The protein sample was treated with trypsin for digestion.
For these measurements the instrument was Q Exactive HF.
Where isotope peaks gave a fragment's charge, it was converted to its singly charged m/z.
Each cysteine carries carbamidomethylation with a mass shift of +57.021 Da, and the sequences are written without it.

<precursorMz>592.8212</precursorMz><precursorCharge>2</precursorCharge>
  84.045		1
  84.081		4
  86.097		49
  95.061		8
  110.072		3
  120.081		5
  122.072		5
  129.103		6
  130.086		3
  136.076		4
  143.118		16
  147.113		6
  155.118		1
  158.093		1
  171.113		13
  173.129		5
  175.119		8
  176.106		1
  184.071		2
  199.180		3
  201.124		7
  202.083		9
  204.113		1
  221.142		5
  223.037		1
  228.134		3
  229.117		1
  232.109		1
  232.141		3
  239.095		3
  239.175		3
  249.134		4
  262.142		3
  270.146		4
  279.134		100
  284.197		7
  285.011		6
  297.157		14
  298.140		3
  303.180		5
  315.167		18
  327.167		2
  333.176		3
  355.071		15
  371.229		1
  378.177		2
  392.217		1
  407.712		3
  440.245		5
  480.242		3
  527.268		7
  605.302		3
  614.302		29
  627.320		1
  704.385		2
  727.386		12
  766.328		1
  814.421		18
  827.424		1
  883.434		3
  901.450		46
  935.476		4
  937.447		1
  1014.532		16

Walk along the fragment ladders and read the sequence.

Given a precursor m/z of 592.8212 and a charge of 2+, the neutral mass equals 1183.628 Da.

y-ion ladder, read starting at the C-terminus, from H2O plus a proton (19.018):
y1 175.119: +156.101 = R
y2 232.141: +57.022 = G
y3 303.180: +71.039 = A
y5 527.268: +224.088 = a gap that could be H + S
y6 614.302: +87.034 = S
y7 727.386: +113.084 = L/I
y8 814.421: +87.035 = S
y9 901.450: +87.029 = S
y10 1014.532: +113.082 = L/I
Final y -> MH+: 170.10 = a gap that could be A + V, or G + L/I

We read the b series from the N-terminus, starting from a proton (1.007):
b2 171.113: +170.106 = a gap that could be A + V, or G + L/I
b3 284.197: +113.084 = L/I
b4 371.229: +87.032 = S

Putting the steps together: {170.106}LSSLS{224.088}AGR. This is not a full sequence. L = Leu or Ile.

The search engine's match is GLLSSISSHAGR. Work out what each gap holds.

- GL: calculated 170.106, observed 170.106
- SH: calculated 224.091, observed 224.088
The whole peptide comes to 1183.631 Da, against 1183.628 measured.

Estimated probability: 99%
Marked peaks: 175.119 y1; 232.141 y2; 303.180 y3; 527.268 y5; 614.302 y6; 727.386 y7; 814.421 y8; 407.712 y8^2; 901.450 y9; 1014.532 y10; 171.113 b2; 284.197 b3; 371.229 b4; 158.093 y1-NH3; 883.434 y9-H2O; 143.118 a2; 173.129 internal LS-CO; 201.124 internal LS; 86.097 imm L/I; 110.072 imm H